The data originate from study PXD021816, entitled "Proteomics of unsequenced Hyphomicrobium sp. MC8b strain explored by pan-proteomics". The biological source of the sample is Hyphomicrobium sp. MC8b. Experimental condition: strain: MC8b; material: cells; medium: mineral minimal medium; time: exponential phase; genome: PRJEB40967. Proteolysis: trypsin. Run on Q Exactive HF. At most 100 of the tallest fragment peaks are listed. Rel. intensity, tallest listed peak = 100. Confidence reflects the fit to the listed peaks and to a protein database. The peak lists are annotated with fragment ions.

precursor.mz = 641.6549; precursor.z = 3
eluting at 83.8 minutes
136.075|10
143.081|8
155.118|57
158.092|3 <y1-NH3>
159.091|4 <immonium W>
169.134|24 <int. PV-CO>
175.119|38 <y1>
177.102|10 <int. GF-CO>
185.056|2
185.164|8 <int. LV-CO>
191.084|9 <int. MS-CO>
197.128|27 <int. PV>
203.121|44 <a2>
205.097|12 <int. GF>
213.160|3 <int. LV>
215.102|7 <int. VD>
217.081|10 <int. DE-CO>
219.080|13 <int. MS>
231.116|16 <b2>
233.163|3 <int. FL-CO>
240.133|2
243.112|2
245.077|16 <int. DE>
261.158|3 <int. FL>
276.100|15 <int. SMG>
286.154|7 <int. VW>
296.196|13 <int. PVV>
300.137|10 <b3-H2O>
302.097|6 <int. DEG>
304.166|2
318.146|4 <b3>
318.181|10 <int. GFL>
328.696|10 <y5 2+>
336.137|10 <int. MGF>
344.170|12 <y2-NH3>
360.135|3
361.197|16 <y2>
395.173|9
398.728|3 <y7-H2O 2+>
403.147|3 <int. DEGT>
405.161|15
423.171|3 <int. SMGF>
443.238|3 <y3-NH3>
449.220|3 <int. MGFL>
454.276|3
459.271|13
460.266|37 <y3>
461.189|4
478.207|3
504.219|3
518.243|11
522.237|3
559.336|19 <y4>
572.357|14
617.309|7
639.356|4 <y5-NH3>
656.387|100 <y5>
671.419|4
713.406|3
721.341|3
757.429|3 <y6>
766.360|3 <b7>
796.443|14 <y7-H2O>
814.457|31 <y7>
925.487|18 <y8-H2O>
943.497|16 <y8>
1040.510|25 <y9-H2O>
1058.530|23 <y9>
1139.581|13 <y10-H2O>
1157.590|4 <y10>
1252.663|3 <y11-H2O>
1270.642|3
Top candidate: VMSMGFLVDEGTPVVWR - secure, 99%
PTMs: none; Formula: C87H135N21O24S2; Calculated monoisotopic mass: 1921.9430 Da; Explained intensity: 79%; From protein: Iron-sulfur cluster carrier protein (SAMN04488557_2739, A0A1I7NPZ0); Order taken from the database: V1-M2, M4-L7